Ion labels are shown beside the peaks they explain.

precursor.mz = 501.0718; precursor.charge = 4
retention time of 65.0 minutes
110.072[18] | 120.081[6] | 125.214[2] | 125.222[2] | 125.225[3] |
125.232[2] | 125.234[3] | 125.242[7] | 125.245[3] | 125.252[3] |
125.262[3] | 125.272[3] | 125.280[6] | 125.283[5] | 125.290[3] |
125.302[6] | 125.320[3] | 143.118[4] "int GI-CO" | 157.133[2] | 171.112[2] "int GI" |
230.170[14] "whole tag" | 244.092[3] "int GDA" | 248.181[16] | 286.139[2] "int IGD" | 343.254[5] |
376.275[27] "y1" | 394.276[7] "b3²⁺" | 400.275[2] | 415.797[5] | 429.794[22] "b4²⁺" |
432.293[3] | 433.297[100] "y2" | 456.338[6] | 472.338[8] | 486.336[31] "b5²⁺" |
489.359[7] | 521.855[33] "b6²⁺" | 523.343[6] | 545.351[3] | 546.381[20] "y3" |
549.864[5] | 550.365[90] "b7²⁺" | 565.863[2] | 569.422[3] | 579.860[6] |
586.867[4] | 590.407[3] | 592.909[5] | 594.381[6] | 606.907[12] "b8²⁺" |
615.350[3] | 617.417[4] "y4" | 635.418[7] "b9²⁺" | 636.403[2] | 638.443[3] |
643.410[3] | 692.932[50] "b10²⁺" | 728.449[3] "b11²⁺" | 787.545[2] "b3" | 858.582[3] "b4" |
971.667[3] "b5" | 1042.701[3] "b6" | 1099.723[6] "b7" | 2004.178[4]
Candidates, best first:
1) [TMT6plex]-K[TMT6plex]VTALAGIGDALGK[TMT6plex]: confident
Formula: C82[13C]12H164N19[15N]3O24
Calculated mass: 2000.2602 Da
Error: -1.1 ppm
Matched intensity: 70%
Bond coverage: 11 of 13
Measured neutral mass: 2000.258 Da
Stretches of unproven order: K1-T3

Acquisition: Biological source: Gadus morhua. Liver lysed in urea, trypsin digested, TMT 10-plex labelled, high-pH reversed-phase fractionated into 8 fractions, 2-hour nano-LC gradient, Q Exactive HF. Enzyme used for proteolysis: trypsin. Peptide fragmentation: HCD.